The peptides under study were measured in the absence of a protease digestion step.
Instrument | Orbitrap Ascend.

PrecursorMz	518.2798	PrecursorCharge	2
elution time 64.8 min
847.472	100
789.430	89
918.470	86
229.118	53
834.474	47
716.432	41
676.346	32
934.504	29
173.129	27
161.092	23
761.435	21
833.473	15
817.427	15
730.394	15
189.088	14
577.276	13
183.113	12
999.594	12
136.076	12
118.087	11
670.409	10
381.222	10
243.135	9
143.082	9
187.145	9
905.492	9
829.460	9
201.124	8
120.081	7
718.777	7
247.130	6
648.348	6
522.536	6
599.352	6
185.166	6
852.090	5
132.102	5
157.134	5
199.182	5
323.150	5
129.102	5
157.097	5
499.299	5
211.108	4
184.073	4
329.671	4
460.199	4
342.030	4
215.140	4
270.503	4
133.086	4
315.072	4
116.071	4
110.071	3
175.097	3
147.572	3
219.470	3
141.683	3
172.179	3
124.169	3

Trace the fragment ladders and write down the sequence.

Precursor (2+) at m/z 518.2798: neutral mass 1034.545 Da.

y ions, from the C-terminus, starting at water plus a proton (19.018):
y1 118.087: +99.069 = V
y2 247.130: +129.043 = E
y 716.432: +469.302 = a stretch that the mass alone does not identify
y 847.472: +131.040 = M
y 934.504: +87.032 = S
From the last y ion to the whole peptide (MH+): 101.05 = T

The b series goes from the N-terminus, and its starting value is a proton (1.007):
b2 189.088: +188.081 = a gap that may be G + M, or S + T (this step gives no order)
b 577.276: +388.188 = a stretch that the mass alone does not identify
b 676.346: +99.070 = V
b 789.430: +113.084 = L/I
b 918.470: +129.040 = E
From the last b ion to the whole peptide (MH+ - H2O): 99.07 = V

Across the two ladders, b 577.276 to the complement of y 716.432: 257.15 = a gap that may be E + K, or R + T (this step gives no order)

Reading, N- to C-terminus: TSM[257.15 Da]VLEV (unresolved stretches are given as masses). Any L could be I.

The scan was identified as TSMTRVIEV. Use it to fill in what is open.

The gap of 257.15 is TR, calculated 257.149.
Its calculated mass is 1034.543 Da, and the precursor gives 1034.545.

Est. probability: 99%
Marked peaks: y7 847.472, b7 789.430, b8 918.470, y2-H2O 229.118, y6 716.432, b6 676.346, y8 934.504, a2 161.092, a7 761.435, b2 189.088, b5 577.276, y1 118.087, int IE 243.135, y7-H2O 829.460, y2 247.130, a6 648.348, b6-H2O(2+) 329.671, int IE-CO 215.140